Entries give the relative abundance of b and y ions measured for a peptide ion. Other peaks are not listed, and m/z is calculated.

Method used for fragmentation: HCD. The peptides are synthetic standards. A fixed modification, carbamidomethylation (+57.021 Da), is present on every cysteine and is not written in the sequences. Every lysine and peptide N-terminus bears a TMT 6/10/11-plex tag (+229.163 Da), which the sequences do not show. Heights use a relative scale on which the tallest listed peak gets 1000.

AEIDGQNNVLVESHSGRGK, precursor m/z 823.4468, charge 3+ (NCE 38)
301.207 [530] b1;
367.230 [70] y5 2+;
376.276 [900] y1;
430.250 [1000] b2;
433.297 [290] y2;
479.275 [70] y7 2+;
543.334 [420] b3;
658.361 [970] b4;
715.382 [410] b5;
733.452 [80] y5;
843.441 [470] b6;
870.511 [110] y6;
1071.527 [300] b8;
1086.585 [250] y8;
1185.654 [160] y9;
1298.738 [240] y10

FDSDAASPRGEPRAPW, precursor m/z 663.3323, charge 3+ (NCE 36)
205.097 [140] y1;
302.150 [590] y2;
373.187 [80] y3;
377.239 [100] b1;
492.266 [260] b2;
533.283 [150] y9 2+;
579.298 [100] b3;
588.796 [100] b9 2+;
626.341 [800] y5;
647.836 [1000] y12 2+;
681.828 [560] b11 2+;
694.325 [920] b4;
730.354 [110] b12 2+;
748.866 [310] y14 2+;
765.362 [390] b5;
806.379 [60] y15 2+;
808.405 [60] b13 2+;
812.405 [200] y7;
836.399 [270] b6;
923.431 [80] b7

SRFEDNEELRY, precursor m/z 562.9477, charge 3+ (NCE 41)
182.081 [191] y1;
237.155 [360] b2 2+;
317.202 [157] b1;
338.182 [202] y2;
375.211 [292] b4 2+;
432.724 [1000] b5 2+;
451.266 [708] y3;
489.746 [483] b6 2+;
554.267 [674] b7 2+;
580.309 [337] y4;
618.788 [618] b8 2+;
675.330 [202] b9 2+;
685.820 [214] y10 2+;
709.352 [225] y5;
823.394 [528] y6;
864.441 [112] b5;
938.421 [157] y7;
1067.464 [90] y8;
1107.527 [90] b7;
1214.532 [112] y9

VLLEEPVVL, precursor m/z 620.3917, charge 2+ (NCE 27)
132.102 [20] y1;
231.170 [400] y2;
329.239 [10] b1;
427.292 [110] y4;
442.323 [20] b2;
555.407 [50] b3;
684.449 [130] b4;
813.492 [1000] b5;
910.545 [30] b6;
1009.613 [750] b7;
1108.682 [30] b8

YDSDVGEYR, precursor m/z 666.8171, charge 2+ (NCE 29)
175.119 [190] y1;
338.182 [900] y2;
393.234 [100] b1;
508.260 [340] b2;
524.246 [40] y4;
595.292 [30] b3;
623.315 [980] y5;
710.319 [1000] b4;
738.342 [20] y6;
809.388 [130] b5;
825.374 [310] y7;
866.409 [120] b6;
940.401 [90] y8;
995.452 [680] b7;
1158.515 [100] b8

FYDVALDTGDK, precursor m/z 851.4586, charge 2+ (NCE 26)
376.276 [920] y1;
377.239 [320] b1;
491.303 [40] y2;
540.302 [180] b2;
548.324 [120] y3;
649.372 [740] y4;
655.329 [1000] b3;
754.397 [330] b4;
764.399 [280] y5;
825.434 [300] b5;
877.483 [230] y6;
938.518 [220] b6;
948.520 [430] y7;
1047.588 [680] y8;
1053.545 [720] b7;
1154.593 [90] b8;
1162.615 [180] y9;
1211.615 [40] b9;
1325.679 [340] y10;
1326.641 [620] b10

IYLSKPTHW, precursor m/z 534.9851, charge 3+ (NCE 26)
205.097 [80] y1;
342.156 [160] y2;
343.254 [30] b1;
443.204 [20] y3;
449.261 [20] y5 2+;
492.777 [20] y6 2+;
506.318 [30] b2;
532.349 [1000] b5 2+;
540.257 [180] y4;
580.876 [40] b6 2+;
619.402 [40] b3;
631.400 [860] b7 2+;
699.929 [480] b8 2+;
706.434 [20] b4

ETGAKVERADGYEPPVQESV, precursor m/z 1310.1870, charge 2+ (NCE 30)
359.213 [70] b1;
460.260 [30] b2;
462.219 [20] y4;
588.319 [30] b4;
658.341 [40] y6;
755.393 [1000] y7;
758.430 [240] b10 2+;
868.473 [30] b12 2+;
932.994 [300] b13 2+;
945.577 [50] b5;
981.520 [60] b14 2+;
1030.047 [40] b15 2+;
1079.581 [100] b16 2+;
1080.560 [80] y18 2+;
1104.521 [80] y10;
1131.084 [40] y19 2+;
1143.610 [110] b17 2+;
1173.688 [50] b7;
1208.131 [130] b18 2+;
1251.647 [40] b19 2+;
1515.853 [200] b10;
1864.980 [80] b13

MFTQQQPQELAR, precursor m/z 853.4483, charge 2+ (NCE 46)
175.119 [880] y1;
246.156 [160] y2;
359.240 [280] y3;
361.211 [1000] b1;
488.283 [70] y4;
508.279 [620] b2;
609.327 [440] b3;
713.394 [240] y6;
737.385 [350] b4;
841.453 [30] y7;
865.444 [170] b5;
969.511 [30] y8;
993.503 [40] b6;
1097.570 [20] y9;
1198.617 [20] y10;
1345.686 [20] y11